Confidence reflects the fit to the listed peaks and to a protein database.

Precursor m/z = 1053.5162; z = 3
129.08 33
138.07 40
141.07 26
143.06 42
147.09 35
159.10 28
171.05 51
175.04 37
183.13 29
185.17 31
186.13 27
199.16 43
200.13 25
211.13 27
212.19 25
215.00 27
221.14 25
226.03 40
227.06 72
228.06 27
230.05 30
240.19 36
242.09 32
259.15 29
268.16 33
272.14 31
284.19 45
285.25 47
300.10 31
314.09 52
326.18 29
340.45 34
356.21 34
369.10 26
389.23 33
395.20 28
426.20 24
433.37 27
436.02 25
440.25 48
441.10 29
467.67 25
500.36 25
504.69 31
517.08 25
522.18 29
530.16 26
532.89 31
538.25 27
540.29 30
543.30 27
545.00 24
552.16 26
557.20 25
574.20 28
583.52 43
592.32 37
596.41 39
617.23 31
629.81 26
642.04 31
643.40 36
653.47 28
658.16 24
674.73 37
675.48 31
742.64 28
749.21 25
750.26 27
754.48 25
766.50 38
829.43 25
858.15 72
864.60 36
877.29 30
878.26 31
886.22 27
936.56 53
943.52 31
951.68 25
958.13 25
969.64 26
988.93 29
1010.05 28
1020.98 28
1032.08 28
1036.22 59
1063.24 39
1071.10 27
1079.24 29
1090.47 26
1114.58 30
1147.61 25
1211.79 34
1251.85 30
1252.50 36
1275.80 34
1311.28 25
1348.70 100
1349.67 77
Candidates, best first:
1) M(ox)HSSVTQATQTSPEVPLPSQSANFLDITR, 0.99
Mods: oxidation on M1; Precursor mass error: -2.6 ppm; Matched intensity: 17%; Cleavages seen: 9 of 28; Protein match: Bridge-like lipid transfer protein family member 3B (Bltp3b, A2RSJ4); Protein positions: 1389-1417; Taxon: Mus musculus; Precursor neutral mass: 3157.527 Da; Stretches of unproven order: M1-H2, V5-A8, T9-E14, V15-L17, P18-A22, N23-F24, L25-D26, I27-T28
Marked peaks: b2++ 143.06, y1 175.04, b4++ 230.05, y2-NH3 259.15, y3 389.23, a5 530.16, y5 617.23, y15++ 829.43, b8 858.15, y7 878.26, b19-H2O++ 988.93, y12 1348.70, y12 iso1 1349.67

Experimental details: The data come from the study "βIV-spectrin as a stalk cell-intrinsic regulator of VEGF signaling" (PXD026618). Sample: Mus musculus. Experimental condition: material: endothelial cells. The peptides were measured on Orbitrap Fusion Lumos. Fragment tolerance: 0.5 m/z.